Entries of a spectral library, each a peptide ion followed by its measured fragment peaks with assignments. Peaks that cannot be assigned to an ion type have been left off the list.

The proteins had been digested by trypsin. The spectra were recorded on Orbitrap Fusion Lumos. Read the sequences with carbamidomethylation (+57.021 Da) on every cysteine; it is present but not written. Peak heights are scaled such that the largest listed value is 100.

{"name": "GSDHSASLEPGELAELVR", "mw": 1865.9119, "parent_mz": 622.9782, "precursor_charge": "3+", "mzs": [102.055, 110.071, 155.081, 175.119, 213.160, 284.124, 387.273, 484.180, 516.314, 555.216, 587.349, 642.247, 700.433, 737.321, 755.332, 829.481, 866.360, 884.372, 886.502, 983.547], "intensities": [8, 6, 14, 8, 7, 24, 9, 8, 17, 10, 52, 14, 26, 14, 16, 18, 9, 41, 45, 100], "annotation": ["imm E", "imm H", "internal PG", "y1+", "internal LV", "internal EPG", "y3+", "b5+", "y4+", "b6+", "y5+", "b7+", "y6+", "b8-H2O+", "b8+", "y7+", "b9-H2O+", "b9+", "y8+", "y9+"]}
Assignment confidence: 0.99

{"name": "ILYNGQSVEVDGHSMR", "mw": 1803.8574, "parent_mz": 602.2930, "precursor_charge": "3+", "mzs": [136.075, 175.119, 186.087, 199.180, 227.175, 278.113, 300.129, 306.158, 335.134, 393.191, 463.194, 465.707, 530.248, 587.270, 613.783, 699.808, 702.296, 801.366, 912.397, 930.408, 1029.476, 1098.506, 1116.506, 1227.542, 1244.564, 1301.587, 1415.632, 1560.671, 1578.693, 1691.775], "intensities": [51, 7, 6, 81, 37, 16, 9, 5, 17, 17, 5, 6, 8, 64, 7, 10, 56, 56, 14, 100, 39, 8, 100, 16, 13, 44, 26, 20, 26, 7], "annotation": ["imm Y", "y1+", "internal GQ", "a2+", "b2+", "internal YN", "internal NGQ", "y2+", "internal YNG", "y3+", "internal YNGQ", "y8++", "y4+", "y5+", "y11-H2O++", "y13-NH3++", "y6+", "y7+", "y8-H2O+", "y8+", "y9+", "y10-H2O+", "y10+", "y11-NH3+", "y11+", "y12+", "y13+", "y14-H2O+", "y14+", "y15+"]}
Assignment confidence: 0.99

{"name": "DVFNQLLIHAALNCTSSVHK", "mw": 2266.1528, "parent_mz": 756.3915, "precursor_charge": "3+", "mzs": [110.071, 120.080, 187.107, 215.102, 237.134, 243.108, 262.118, 266.159, 284.172, 356.192, 383.237, 390.178, 393.225, 469.274, 470.275, 557.306, 604.268, 658.350, 662.829, 818.381, 832.444, 932.425, 1045.508, 1116.548, 1187.583, 1306.634, 1324.640, 1437.738, 1550.806, 1773.918, 1905.998, 2053.049], "intensities": [25, 53, 100, 31, 6, 13, 16, 12, 22, 12, 5, 7, 7, 6, 7, 9, 5, 10, 15, 12, 14, 24, 17, 16, 21, 9, 31, 6, 15, 17, 28, 22], "annotation": ["imm H", "imm F", "a2+", "b2+", "internal VH", "internal NQ", "internal FN", "y2-H2O+", "y2+", "internal NQL", "y3+", "internal FNQ", "internal IHAA", "internal NQLL", "y4+", "y5+", "b5+", "y6+", "y12++", "y7+", "y15++", "y8+", "y9+", "y10+", "y11+", "y12-H2O+", "y12+", "y13+", "y14+", "y16-H2O+", "y17+", "y18+"]}
Assignment confidence: 0.99

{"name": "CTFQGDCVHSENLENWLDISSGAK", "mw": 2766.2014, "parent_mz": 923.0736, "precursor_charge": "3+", "mzs": [110.071, 120.080, 129.102, 133.043, 147.113, 159.091, 218.149, 234.090, 244.073, 262.085, 275.171, 276.134, 362.202, 391.142, 409.155, 449.234, 562.318, 677.345, 790.429, 976.507, 1090.546, 1171.028, 1219.594, 2231.000], "intensities": [28, 58, 21, 35, 23, 33, 14, 100, 51, 83, 29, 28, 37, 54, 36, 89, 75, 79, 69, 20, 44, 16, 20, 35], "annotation": ["imm H", "imm F", "y1-H2O+", "a1+", "y1+", "imm W", "y2+", "a2+", "b2-H2O+", "b2+", "y3+", "internal FQ", "y4+", "b3-H2O+", "b3+", "y5+", "y6+", "y7+", "y8+", "y9+", "y10+", "y21-H2O++", "y11+", "y20+"]}
Assignment confidence: 0.99

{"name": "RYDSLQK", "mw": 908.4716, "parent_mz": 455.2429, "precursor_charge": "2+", "mzs": [101.071, 129.102, 130.086, 136.075, 147.113, 257.160, 258.144, 435.198, 494.235, 504.214, 522.230, 607.319, 617.306, 635.313, 735.375, 746.345, 763.367], "intensities": [27, 68, 30, 7, 37, 14, 30, 43, 6, 17, 100, 73, 7, 98, 24, 9, 64], "annotation": ["imm Q", "y1-H2O+", "y1-NH3+", "imm Y", "y1+", "y2-H2O+", "y2-NH3+", "b3+", "a4+", "b4-H2O+", "b4+", "a5+", "b5-H2O+", "b5+", "a6+", "b6-NH3+", "b6+"]}
Assignment confidence: 0.99